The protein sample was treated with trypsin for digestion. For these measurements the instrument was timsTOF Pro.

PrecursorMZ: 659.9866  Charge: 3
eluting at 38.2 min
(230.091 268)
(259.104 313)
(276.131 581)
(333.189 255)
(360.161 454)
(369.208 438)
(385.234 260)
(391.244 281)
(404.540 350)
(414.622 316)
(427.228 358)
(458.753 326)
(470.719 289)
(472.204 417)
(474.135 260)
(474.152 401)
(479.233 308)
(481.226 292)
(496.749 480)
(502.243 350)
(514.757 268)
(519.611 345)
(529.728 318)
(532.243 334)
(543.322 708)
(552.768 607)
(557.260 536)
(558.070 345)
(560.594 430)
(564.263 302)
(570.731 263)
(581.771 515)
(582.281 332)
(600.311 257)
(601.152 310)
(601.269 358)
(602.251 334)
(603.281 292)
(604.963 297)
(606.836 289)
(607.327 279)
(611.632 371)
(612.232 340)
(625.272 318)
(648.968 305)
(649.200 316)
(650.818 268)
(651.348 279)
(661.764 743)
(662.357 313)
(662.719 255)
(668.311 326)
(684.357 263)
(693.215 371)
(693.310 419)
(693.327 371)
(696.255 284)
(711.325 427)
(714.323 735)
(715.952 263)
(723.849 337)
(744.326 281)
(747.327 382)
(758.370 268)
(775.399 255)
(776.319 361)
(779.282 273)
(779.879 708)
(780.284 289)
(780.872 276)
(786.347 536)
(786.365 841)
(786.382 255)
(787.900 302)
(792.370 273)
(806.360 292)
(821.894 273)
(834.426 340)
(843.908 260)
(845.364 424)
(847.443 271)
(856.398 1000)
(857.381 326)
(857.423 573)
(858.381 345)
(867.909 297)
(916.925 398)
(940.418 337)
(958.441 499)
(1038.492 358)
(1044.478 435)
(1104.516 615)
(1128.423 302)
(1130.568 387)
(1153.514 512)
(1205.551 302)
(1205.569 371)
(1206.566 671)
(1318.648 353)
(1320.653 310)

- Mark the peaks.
  472.204 -> y3 +HC(+57.02)R, 714.323 -> y5 +LE, 856.398 -> y7 +AA, 479.233 -> y8++ +T, 1104.516 -> y9 +F, 552.768 -> y9++, 1205.569 -> y10 +T, 603.281 -> y10++, 1318.648 -> y11 +L, 723.849 -> y12++ +Q, 787.900 -> y13++ +Q, 276.131 -> b2 +FQ, 532.243 -> b4 +QQ, 940.418 -> y8-NH3, 470.719 -> y8-NH3++, 650.818 -> y11-H2O++, 259.104 -> b2-NH3, 857.423 -> b7-NH3

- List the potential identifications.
  FQQQQLTFTAALEHC(+57.02)R (confidence 0.99)

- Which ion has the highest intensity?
  Peak at m/z 856.398, assigned y7: the last 7 residues (AALEHCR), charge 1+.

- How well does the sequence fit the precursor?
  Using the theoretical m/z of 659.9915, one obtains an error of -7.4 ppm.

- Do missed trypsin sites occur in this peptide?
  Zero.